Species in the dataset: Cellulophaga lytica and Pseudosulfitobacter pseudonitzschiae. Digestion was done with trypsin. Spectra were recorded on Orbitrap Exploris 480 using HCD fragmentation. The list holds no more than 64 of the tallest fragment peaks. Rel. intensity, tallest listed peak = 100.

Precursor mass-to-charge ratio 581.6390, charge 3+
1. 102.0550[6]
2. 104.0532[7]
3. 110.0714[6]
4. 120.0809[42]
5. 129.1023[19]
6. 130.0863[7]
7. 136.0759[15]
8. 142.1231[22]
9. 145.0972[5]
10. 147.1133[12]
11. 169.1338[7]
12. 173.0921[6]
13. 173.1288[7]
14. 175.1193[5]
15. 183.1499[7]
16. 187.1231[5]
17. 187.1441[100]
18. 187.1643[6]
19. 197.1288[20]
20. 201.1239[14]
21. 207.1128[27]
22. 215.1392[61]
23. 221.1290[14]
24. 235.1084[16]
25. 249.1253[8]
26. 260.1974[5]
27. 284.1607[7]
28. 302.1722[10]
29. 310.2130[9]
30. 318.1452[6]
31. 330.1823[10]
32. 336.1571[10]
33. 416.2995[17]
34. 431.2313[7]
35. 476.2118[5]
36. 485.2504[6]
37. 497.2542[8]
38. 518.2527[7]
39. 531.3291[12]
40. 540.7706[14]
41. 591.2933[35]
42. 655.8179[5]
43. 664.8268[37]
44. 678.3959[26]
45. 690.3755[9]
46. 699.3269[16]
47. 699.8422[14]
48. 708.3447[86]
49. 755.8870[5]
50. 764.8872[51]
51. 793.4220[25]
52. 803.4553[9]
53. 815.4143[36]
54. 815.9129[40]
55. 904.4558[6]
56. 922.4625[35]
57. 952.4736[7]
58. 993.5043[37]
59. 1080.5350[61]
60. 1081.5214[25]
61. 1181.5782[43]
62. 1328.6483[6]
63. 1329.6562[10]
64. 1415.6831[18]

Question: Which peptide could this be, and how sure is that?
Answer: ITISFTSAEDFDRLK
Assignment confidence: 0.99

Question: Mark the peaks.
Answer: 187.14 is a(2); 708.34 is y(12)^2+; 215.14 is b(2); 1080.54 is y(9); 764.89 is y(13)^2+; 1181.58 is y(10); 120.08 is immonium F; 815.91 is y(14)^2+ iso1; 664.83 is y(11)^2+; 993.50 is y(8); 815.41 is y(14)^2+; 922.46 is y(7); 591.29 is y(10)^2+; 207.11 is int(SF-CO); 678.40 is y(5); 793.42 is y(6); 197.13 is b(2)-H2O; 129.10 is y(1)-H2O; 1415.68 is y(12); 416.30 is y(3); 235.11 is int(SF); 540.77 is y(9)^2+; 221.13 is int(FT-CO); 201.12 is int(IS); 531.33 is y(4); 147.11 is y(1); 336.16 is int(SFT); 302.17 is int(TIS); 310.21 is b(3)-H2O; 497.25 is y(8)^2+; 249.13 is int(FT); 173.13 is int(IS-CO); 284.16 is int(TIS-H2O); 130.09 is y(1)-NH3; 102.06 is immonium E; 904.46 is y(7)-H2O; 318.15 is int(SFT-H2O); 1328.65 is y(11); 755.89 is y(13)-H2O^2+; 260.20 is y(2); 655.82 is y(11)-H2O^2+

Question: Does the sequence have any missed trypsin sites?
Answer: The number of missed sites is 1: after R13.

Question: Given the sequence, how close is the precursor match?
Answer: Compared with the calculated m/z (581.6368), the error amounts to +3.7 ppm.

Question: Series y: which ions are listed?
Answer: y1, y2, y3, y4, y5, y6, y7, y8, y9, y10, y11, y12, y13 and y14.